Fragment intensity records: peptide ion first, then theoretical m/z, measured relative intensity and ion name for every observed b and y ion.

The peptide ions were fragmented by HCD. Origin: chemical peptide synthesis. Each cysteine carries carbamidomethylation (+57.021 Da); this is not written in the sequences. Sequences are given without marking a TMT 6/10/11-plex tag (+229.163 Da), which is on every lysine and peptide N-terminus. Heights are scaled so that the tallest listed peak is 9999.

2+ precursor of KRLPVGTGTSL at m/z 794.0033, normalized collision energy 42
Peak: 132.102, Intensity: 3519 y1
Peak: 219.134, Intensity: 9999 y2
Peak: 320.182, Intensity: 741 y3
Peak: 526.871, Intensity: 5186 b5^2+
Peak: 535.272, Intensity: 741 y6
Peak: 555.382, Intensity: 2777 b6^2+
Peak: 587.428, Intensity: 5928 b1
Peak: 605.905, Intensity: 2777 b7^2+
Peak: 634.416, Intensity: 3703 b8^2+
Peak: 684.940, Intensity: 3335 b9^2+
Peak: 728.456, Intensity: 3890 b10^2+
Peak: 731.393, Intensity: 3148 y8
Peak: 743.529, Intensity: 2964 b2
Peak: 844.477, Intensity: 926 y9
Peak: 856.613, Intensity: 741 b3
Peak: 1000.579, Intensity: 1667 y10
Peak: 1109.756, Intensity: 741 b6
Peak: 1267.825, Intensity: 556 b8

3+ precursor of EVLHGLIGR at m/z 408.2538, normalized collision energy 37
Peak: 175.119, Intensity: 1609 y1
Peak: 232.140, Intensity: 804 y2
Peak: 326.698, Intensity: 920 y6^2+
Peak: 345.224, Intensity: 1379 y3
Peak: 354.716, Intensity: 920 b4^2+
Peak: 359.213, Intensity: 7240 b1
Peak: 383.226, Intensity: 1034 b5^2+
Peak: 458.281, Intensity: 9999 b2
Peak: 515.330, Intensity: 8505 y5
Peak: 571.365, Intensity: 6894 b3
Peak: 652.389, Intensity: 1609 y6
Peak: 765.473, Intensity: 345 y7

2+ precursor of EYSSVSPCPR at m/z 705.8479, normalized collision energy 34
Peak: 175.119, Intensity: 1910 y1
Peak: 272.172, Intensity: 3596 y2
Peak: 359.213, Intensity: 9999 b1
Peak: 432.202, Intensity: 225 y3
Peak: 522.276, Intensity: 2810 b2
Peak: 529.255, Intensity: 2697 y4
Peak: 609.308, Intensity: 1910 b3
Peak: 616.287, Intensity: 2472 y5
Peak: 696.340, Intensity: 3371 b4
Peak: 715.356, Intensity: 1011 y6
Peak: 795.409, Intensity: 3484 b5
Peak: 802.388, Intensity: 1573 y7
Peak: 882.441, Intensity: 5395 b6
Peak: 889.420, Intensity: 2247 y8
Peak: 1052.483, Intensity: 3820 y9
Peak: 1139.524, Intensity: 1686 b8

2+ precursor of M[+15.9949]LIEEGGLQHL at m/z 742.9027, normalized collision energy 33
Peak: 269.161, Intensity: 9999 y2
Peak: 377.206, Intensity: 800 b1
Peak: 397.219, Intensity: 700 y3
Peak: 490.290, Intensity: 500 b2
Peak: 510.303, Intensity: 200 y4
Peak: 567.325, Intensity: 200 y5
Peak: 603.374, Intensity: 1100 b3
Peak: 624.346, Intensity: 700 y6
Peak: 677.355, Intensity: 2600 b10^2+
Peak: 732.416, Intensity: 1000 b4
Peak: 753.389, Intensity: 400 y7
Peak: 861.459, Intensity: 800 b5
Peak: 882.432, Intensity: 200 y8
Peak: 918.480, Intensity: 400 b6
Peak: 975.502, Intensity: 2700 b7
Peak: 995.516, Intensity: 300 y9
Peak: 1088.586, Intensity: 2199 b8
Peak: 1108.600, Intensity: 200 y10
Peak: 1216.645, Intensity: 3501 b9

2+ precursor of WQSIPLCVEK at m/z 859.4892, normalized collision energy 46
Peak: 376.276, Intensity: 3899 y1
Peak: 416.250, Intensity: 8398 b1
Peak: 505.318, Intensity: 2199 y2
Peak: 544.308, Intensity: 9999 b2
Peak: 604.387, Intensity: 1200 y3
Peak: 631.340, Intensity: 7299 b3
Peak: 744.424, Intensity: 1200 b4
Peak: 764.417, Intensity: 1100 y4
Peak: 841.477, Intensity: 100 b5
Peak: 877.501, Intensity: 400 y5
Peak: 974.554, Intensity: 1100 y6

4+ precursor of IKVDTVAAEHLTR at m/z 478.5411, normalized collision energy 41
Peak: 175.119, Intensity: 4599 y1
Peak: 263.658, Intensity: 2099 y4^2+
Peak: 276.167, Intensity: 1600 y2
Peak: 328.180, Intensity: 100 y5^2+
Peak: 333.186, Intensity: 1200 y9^3+
Peak: 343.254, Intensity: 1100 b1
Peak: 350.760, Intensity: 1100 b2^2+
Peak: 389.251, Intensity: 3501 y3
Peak: 399.217, Intensity: 200 y7^2+
Peak: 400.294, Intensity: 900 b3^2+
Peak: 457.807, Intensity: 9999 b4^2+
Peak: 508.331, Intensity: 6401 b5^2+
Peak: 526.310, Intensity: 3000 y4
Peak: 557.865, Intensity: 3999 b6^2+
Peak: 593.384, Intensity: 4299 b7^2+
Peak: 628.903, Intensity: 1400 b8^2+
Peak: 655.352, Intensity: 1300 y5
Peak: 693.424, Intensity: 500 b9^2+
Peak: 726.389, Intensity: 1200 y6
Peak: 797.426, Intensity: 1400 y7
Peak: 818.495, Intensity: 300 b11^2+

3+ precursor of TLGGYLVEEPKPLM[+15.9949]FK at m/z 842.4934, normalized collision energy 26
Peak: 331.218, Intensity: 1100 b1
Peak: 376.276, Intensity: 600 y1
Peak: 440.762, Intensity: 300 y5^2+
Peak: 444.302, Intensity: 1100 b2
Peak: 501.323, Intensity: 300 b3
Peak: 523.344, Intensity: 600 y2
Peak: 558.345, Intensity: 300 b4
Peak: 667.917, Intensity: 9999 y7^2+
Peak: 670.380, Intensity: 300 y3
Peak: 721.408, Intensity: 800 b5
Peak: 732.438, Intensity: 3300 y8^2+
Peak: 783.464, Intensity: 200 y4
Peak: 796.960, Intensity: 1100 y9^2+
Peak: 823.482, Intensity: 7997 b11^2+
Peak: 834.492, Intensity: 1600 b6
Peak: 846.494, Intensity: 900 y10^2+
Peak: 880.516, Intensity: 2800 y5
Peak: 903.036, Intensity: 800 y11^2+
Peak: 928.550, Intensity: 700 b13^2+
Peak: 933.561, Intensity: 1100 b7
Peak: 984.568, Intensity: 200 y12^2+
Peak: 1002.068, Intensity: 400 b14^2+
Peak: 1013.078, Intensity: 400 y13^2+
Peak: 1041.589, Intensity: 1600 y14^2+
Peak: 1062.603, Intensity: 2099 b8
Peak: 1075.602, Intensity: 400 b15^2+
Peak: 1098.131, Intensity: 1000 y15^2+
Peak: 1191.646, Intensity: 3798 b9
Peak: 1334.827, Intensity: 600 y7

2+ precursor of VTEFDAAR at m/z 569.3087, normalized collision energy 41
Peak: 175.119, Intensity: 7099 y1
Peak: 246.156, Intensity: 600 y2
Peak: 317.193, Intensity: 9999 y3
Peak: 329.239, Intensity: 2800 b1
Peak: 430.286, Intensity: 1300 b2
Peak: 432.220, Intensity: 600 y4
Peak: 559.329, Intensity: 3999 b3
Peak: 579.289, Intensity: 1700 y5
Peak: 706.397, Intensity: 1300 b4
Peak: 708.331, Intensity: 500 y6
Peak: 809.379, Intensity: 2099 y7
Peak: 821.424, Intensity: 7699 b5
Peak: 892.461, Intensity: 1400 b6

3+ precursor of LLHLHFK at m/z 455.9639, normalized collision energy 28
Peak: 297.202, Intensity: 2500 b3^2+
Peak: 330.705, Intensity: 9999 y3^2+
Peak: 343.254, Intensity: 3200 b1
Peak: 353.744, Intensity: 800 b4^2+
Peak: 376.276, Intensity: 3300 y1
Peak: 387.247, Intensity: 1999 y4^2+
Peak: 422.274, Intensity: 2700 b5^2+
Peak: 495.808, Intensity: 400 b6^2+
Peak: 523.344, Intensity: 9501 y2
Peak: 593.397, Intensity: 5898 b3
Peak: 660.403, Intensity: 3899 y3
Peak: 706.481, Intensity: 4599 b4
Peak: 773.487, Intensity: 200 y4

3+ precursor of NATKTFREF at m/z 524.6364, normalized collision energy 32
Peak: 166.086, Intensity: 2827 y1
Peak: 295.129, Intensity: 435 y2
Peak: 344.213, Intensity: 2174 b1
Peak: 415.250, Intensity: 1631 b2
Peak: 437.282, Intensity: 7934 b4^2+
Peak: 451.230, Intensity: 652 y3
Peak: 487.805, Intensity: 9999 b5^2+
Peak: 516.298, Intensity: 1196 b3
Peak: 528.806, Intensity: 1087 y6^2+
Peak: 561.340, Intensity: 8695 b6^2+
Peak: 579.329, Intensity: 2500 y7^2+
Peak: 614.848, Intensity: 5219 y8^2+